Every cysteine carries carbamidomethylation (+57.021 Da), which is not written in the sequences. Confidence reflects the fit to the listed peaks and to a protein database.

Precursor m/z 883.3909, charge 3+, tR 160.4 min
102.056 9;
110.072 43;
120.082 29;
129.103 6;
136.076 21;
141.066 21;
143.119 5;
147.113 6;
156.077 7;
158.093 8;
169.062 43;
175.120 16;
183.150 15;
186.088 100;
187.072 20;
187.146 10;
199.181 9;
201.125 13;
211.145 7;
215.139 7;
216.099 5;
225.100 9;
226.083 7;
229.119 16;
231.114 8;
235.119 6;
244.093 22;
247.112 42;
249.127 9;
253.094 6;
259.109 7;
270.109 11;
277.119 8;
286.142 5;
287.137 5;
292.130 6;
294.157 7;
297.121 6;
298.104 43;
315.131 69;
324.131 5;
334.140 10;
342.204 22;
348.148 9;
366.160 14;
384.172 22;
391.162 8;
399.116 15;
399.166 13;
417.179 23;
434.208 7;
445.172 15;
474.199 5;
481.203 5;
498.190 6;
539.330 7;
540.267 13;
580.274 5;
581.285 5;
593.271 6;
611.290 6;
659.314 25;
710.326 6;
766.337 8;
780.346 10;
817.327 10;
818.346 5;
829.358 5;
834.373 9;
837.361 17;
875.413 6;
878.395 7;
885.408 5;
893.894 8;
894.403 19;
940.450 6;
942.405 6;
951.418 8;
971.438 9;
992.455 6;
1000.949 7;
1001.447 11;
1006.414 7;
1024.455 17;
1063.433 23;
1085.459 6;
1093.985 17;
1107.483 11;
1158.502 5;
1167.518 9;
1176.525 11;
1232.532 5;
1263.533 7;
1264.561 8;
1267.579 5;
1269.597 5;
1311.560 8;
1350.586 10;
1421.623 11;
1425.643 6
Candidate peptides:
#1 ANEFGEVDLN[Deamidated]HASSLGGDYMGVHPM [99%]
Mass error: +7.2 ppm | Share of listed intensity explained: 64% | Bonds covered: 16 of 24 | Protein match: Bile acid-CoA:amino acid N-acyltransferase (BAAT, Q14032) | Position in protein: 52-76 | Organism: Homo sapiens | Measured neutral mass: 2647.151 Da | Order not shown by the fragments: A1-N2, G5-E6, N10-H11, G17-D18, Y19-M20, G21-V22, P24-M25
Annotated peaks:
102.056 → immonium E
110.072 → immonium H
120.082 → immonium F
136.076 → immonium Y
158.093 → a2
169.062 → b2-NH3
186.088 → b2
187.072 → int. GE
201.125 → int. SL
216.099 → int. NE-CO
225.100 → int. N[Deamidated]H-CO
226.083 → int. NE-H2O
229.119 → int. EV
235.119 → int. HP
244.093 → int. NE
247.112 → y2
249.127 → int. EF-CO
253.094 → int. N[Deamidated]H
259.109 → int. EF-H2O
277.119 → int. EF
286.142 → int. GEV
287.137 → a3
294.157 → int. GVH
297.121 → b3-H2O
298.104 → b3-NH3
315.131 → b3
324.131 → int. N[Deamidated]HA
334.140 → int. EFG
366.160 → y3-H2O
384.172 → y3
391.162 → int. NEF
445.172 → b4-NH3
481.203 → int. DLN[Deamidated]H
540.267 → y5
834.373 → y7
837.361 → y16++
893.894 → y17++
942.405 → y18-H2O++
951.418 → y18++
1000.949 → y19++
1001.447 → y19++ iso1
1006.414 → y9
1063.433 → y10
1085.459 → y21-NH3++
1093.985 → y21++
1158.502 → y11-H2O
1167.518 → y22++
1176.525 → y11
1350.586 → y13
1421.623 → y14

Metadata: The sample comes from Homo sapiens. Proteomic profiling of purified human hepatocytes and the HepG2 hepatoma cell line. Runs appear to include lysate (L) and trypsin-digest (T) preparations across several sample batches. The sample: method: Q Exactive, LC-MS/MS. Note that fragmentation was by HCD.